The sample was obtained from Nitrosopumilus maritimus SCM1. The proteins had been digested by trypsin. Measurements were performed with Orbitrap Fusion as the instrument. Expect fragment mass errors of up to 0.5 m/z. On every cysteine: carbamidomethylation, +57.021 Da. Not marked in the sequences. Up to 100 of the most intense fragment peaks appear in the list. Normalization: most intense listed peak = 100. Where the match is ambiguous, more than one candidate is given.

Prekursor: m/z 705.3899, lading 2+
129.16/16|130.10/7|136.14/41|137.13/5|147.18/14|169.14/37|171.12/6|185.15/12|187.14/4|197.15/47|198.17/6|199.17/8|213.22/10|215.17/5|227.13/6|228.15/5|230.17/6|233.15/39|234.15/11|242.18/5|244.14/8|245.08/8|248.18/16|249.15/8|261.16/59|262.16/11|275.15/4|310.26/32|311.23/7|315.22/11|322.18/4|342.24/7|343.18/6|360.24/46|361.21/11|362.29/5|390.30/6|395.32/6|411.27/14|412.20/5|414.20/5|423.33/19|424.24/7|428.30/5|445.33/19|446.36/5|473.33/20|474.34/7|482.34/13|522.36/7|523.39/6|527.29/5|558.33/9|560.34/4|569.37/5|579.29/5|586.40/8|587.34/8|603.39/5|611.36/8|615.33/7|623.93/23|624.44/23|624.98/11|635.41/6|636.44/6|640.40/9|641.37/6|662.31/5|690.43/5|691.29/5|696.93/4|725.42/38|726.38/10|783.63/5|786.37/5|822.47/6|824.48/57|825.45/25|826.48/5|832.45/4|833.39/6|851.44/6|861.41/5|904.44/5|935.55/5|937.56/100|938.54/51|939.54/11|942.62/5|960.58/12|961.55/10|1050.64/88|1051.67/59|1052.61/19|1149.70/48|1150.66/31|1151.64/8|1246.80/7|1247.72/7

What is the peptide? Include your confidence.
YPVILVNEAYTK
Match probability: 0.99
Competing matches: nothing close

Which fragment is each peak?
m/z 937.56: y8
m/z 1050.64: y9
m/z 261.16: b2
m/z 1051.67: y9 isotope
m/z 824.48: y7
m/z 938.54: y8 isotope
m/z 1149.70: y10
m/z 360.24: b3
m/z 233.15: a2
m/z 725.42: y6
m/z 1150.66: y10 isotope
m/z 825.45: y7 isotope
m/z 623.93: y11^2+
m/z 473.33: b4
m/z 445.33: a4
m/z 129.16: y1-H2O
m/z 248.18: y2
m/z 147.18: y1
m/z 411.27: y3
m/z 482.34: y4
m/z 361.21: b3 isotope
m/z 726.38: y6 isotope
m/z 558.33: a5
m/z 586.40: b5
m/z 244.14: b2-NH3
m/z 611.36: y5
m/z 474.34: b4 isotope
m/z 342.24: b3-H2O
m/z 1246.80: y11
m/z 1247.72: y11 isotope
m/z 230.17: y2-H2O
m/z 412.20: y3 isotope

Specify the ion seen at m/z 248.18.
What appears at m/z 248.18 is y2, namely the last 2 residues (TK), charge 1+.